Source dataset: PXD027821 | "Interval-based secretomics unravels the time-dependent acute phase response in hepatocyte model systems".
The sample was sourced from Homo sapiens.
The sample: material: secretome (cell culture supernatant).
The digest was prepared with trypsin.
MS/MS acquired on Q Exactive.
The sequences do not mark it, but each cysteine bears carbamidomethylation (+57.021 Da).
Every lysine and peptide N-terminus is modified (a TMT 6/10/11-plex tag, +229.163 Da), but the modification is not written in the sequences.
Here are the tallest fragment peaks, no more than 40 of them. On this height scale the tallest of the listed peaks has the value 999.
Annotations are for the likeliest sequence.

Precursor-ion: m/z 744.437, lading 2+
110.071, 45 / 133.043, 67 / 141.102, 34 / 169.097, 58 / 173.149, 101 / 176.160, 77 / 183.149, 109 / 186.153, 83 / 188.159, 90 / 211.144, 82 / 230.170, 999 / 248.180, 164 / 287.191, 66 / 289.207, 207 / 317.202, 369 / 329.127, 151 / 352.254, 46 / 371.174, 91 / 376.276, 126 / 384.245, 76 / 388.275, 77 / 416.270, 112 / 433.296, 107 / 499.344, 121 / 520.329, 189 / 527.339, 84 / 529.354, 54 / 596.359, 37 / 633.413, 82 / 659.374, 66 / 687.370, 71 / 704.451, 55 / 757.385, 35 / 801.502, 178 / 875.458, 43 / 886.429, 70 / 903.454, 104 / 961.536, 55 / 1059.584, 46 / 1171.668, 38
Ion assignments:
| m/z | ion |
|---|---|
| 376.276 | y1 +K |
| 433.296 | y2 +G |
| 520.329 | y3 +S |
| 633.413 | y4 +L |
| 704.451 | y5 +A |
| 801.502 | y6 +P |
| 961.536 | y7 +C |
| 1171.668 | y9 +PI |
| 317.202 | b1 +S |
| 527.339 | b3 +PI |
| 687.370 | b4 +C |
| 416.270 | y2-NH3 |
| 289.207 | a1 |
| 499.344 | a3 |
| 659.374 | a4 |
| 329.127 | internal CPA |
| 371.174 | internal PIC |
| 133.043 | imm. C(cam) |
| 230.170 | intact tag |
Call: SPICPALSGK
Conf.: very strong
Molecular formula: C60[13C]8H116N14[15N]2O18S
Intensity explained: 68%
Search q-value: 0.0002
From protein: NAD-dependent protein deacylase sirtuin-5, mitochondrial (SIRT5, Q9NXA8)
Residues whose order the peaks leave open: P2-I3